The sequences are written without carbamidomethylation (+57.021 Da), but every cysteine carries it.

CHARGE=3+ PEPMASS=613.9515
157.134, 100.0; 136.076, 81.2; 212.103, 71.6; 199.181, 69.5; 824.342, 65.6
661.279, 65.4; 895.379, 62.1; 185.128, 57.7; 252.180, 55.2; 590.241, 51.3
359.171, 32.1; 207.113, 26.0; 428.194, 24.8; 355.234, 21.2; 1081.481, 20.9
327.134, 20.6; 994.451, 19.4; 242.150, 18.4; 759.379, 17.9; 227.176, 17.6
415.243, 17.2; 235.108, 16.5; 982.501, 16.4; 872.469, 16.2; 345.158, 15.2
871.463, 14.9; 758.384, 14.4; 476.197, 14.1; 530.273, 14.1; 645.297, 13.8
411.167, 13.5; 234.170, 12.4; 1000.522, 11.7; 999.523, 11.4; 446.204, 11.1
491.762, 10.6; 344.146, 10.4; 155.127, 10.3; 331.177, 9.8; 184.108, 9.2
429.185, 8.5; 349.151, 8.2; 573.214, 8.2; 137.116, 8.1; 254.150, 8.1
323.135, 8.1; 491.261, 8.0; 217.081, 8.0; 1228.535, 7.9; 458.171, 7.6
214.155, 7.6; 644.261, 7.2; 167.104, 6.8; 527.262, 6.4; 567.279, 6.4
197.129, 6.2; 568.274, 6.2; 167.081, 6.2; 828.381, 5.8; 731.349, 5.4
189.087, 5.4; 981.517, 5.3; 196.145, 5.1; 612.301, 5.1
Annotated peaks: 136.076 = Y immonium, 157.134 = a2, 184.108 = int(PN-CO), 185.128 = b2, 189.087 = int(SE-CO), 207.113 = int(FS-CO), 212.103 = int(PN), 217.081 = int(SE), 235.108 = int(FS), 254.150 = b3-H2O, 345.158 = y2, 349.151 = int(NFS), 359.171 = int(PNF), 446.204 = int(PNFS), 476.197 = y3, 573.214 = y4-NH3, 590.241 = y4, 612.301 = b6, 661.279 = y5, 824.342 = y6, 828.381 = b8-H2O, 895.379 = y7, 994.451 = y8, 1081.481 = y9, 1228.535 = y10
Sequence: AISEPNFSVAYANMCR[+10.0083]
Posterior probability: 99%
Modified residues: a heavy SILAC label on R16 | Calculated mass: 1838.8319 Da | Error: +0.4 ppm | Protein: Eukaryotic translation initiation factor 4 gamma 1 (EIF4G1, Q04637) | Location: 805-820 | Protein's organism: Homo sapiens | Order not fixed by the main ion series: A1-I2, S3-N6, C15-R16

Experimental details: The sample analysed here came from Homo sapiens. Sample conditions: strain: HEK293; material: cells; extract: streptavidin pulldown; silac mix: light naive cells vs heavy SBP-tagged eIF4A1-expressing cells. Cleavage enzyme: trypsin. The peptides were measured on Q Exactive.